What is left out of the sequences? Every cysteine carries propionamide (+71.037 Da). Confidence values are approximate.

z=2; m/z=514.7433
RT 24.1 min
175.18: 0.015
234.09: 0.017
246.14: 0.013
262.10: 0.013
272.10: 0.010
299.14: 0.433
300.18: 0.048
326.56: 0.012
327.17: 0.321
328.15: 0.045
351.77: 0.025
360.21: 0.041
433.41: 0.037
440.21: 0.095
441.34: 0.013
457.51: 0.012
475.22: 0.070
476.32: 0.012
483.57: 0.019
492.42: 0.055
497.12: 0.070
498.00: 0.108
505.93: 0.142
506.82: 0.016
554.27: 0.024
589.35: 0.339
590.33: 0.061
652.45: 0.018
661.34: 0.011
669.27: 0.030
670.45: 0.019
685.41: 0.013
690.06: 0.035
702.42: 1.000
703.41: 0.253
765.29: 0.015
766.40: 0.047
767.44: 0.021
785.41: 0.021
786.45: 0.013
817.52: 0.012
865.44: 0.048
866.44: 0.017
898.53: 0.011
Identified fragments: [(246.14, "y2"), (360.21, "y3"), (475.22, "y4"), (589.35, "y5"), (702.42, "y6"), (351.77, "y6^2+"), (865.44, "y7"), (433.41, "y7^2+"), (327.17, "b2"), (440.21, "b3"), (554.27, "b4"), (669.27, "b5"), (766.40, "b6-NH3"), (299.14, "a2"), (505.93, "prec-H2O^2+"), (441.34, "b3 isotope"), (476.32, "y4 isotope"), (590.33, "y5 isotope"), (703.41, "y6 isotope"), (767.44, "b6-NH3 isotope"), (866.44, "y7 isotope")]
Peptide matches:
1. YYLNDNAR (confidence 99%)
Calculated mass: 1027.4723 Da | Explained intensity: 83% | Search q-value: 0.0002 | Observed mass: 1027.472 Da | Stretches of unproven order: A7-R8

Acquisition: Conditions of this sample: run type: fraction series; organism: Methanosaeta and Candidatus Velamenicoccus archaeovorus (enrichment culture); material: cells; medium: methanogenic medium with limonene as carbon source; extract: 10 000 S pellet (10kS cells); fraction: gel slice 04. enzyme=trypsin. The mass spectrometer used was LTQ Orbitrap Velos, with CID as the fragmentation method. Low-resolution MS/MS; allow 0.5 m/z on fragment masses.